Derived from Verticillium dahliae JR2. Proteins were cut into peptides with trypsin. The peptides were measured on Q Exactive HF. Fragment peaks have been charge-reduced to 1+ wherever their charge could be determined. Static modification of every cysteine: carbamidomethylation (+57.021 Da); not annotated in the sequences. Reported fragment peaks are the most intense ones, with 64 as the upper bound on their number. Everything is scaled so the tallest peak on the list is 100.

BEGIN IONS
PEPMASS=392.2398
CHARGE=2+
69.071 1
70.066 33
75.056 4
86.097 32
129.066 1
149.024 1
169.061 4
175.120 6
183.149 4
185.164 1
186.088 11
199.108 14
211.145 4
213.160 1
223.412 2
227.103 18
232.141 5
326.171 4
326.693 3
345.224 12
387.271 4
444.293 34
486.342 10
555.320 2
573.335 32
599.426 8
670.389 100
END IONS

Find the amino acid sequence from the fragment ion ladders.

The 2+ precursor ion, m/z 392.2398, has neutral mass 782.465 Da.

y series, read from the C-terminus, starting from water plus a proton (19.018):
y1 175.120: +156.102 = R
y2 232.141: +57.021 = G
y3 345.224: +113.083 = L/I
y4 444.293: +99.069 = V
y5 573.335: +129.042 = E
y6 670.389: +97.054 = P
From the last y ion to the intact peptide (MH+): 113.08 = L/I

Spectrum assigned to IPEVIGR (calc. 782.465 Da). The ladders do not distinguish L from I.

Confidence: 0.99
Marked peaks:
ion	m/z
y1	175.120
y2	232.141
y3	345.224
y4	444.293
y5	573.335
y6	670.389
b2	211.145
y5-H2O	555.320
y6-H2O²⁺	326.693
a2	183.149
int. VI-CO	185.164
int. PE-CO	199.108
int. VI	213.160
int. PE	227.103
int. PEV	326.171
Imm-P	70.066
Imm-L/I	86.097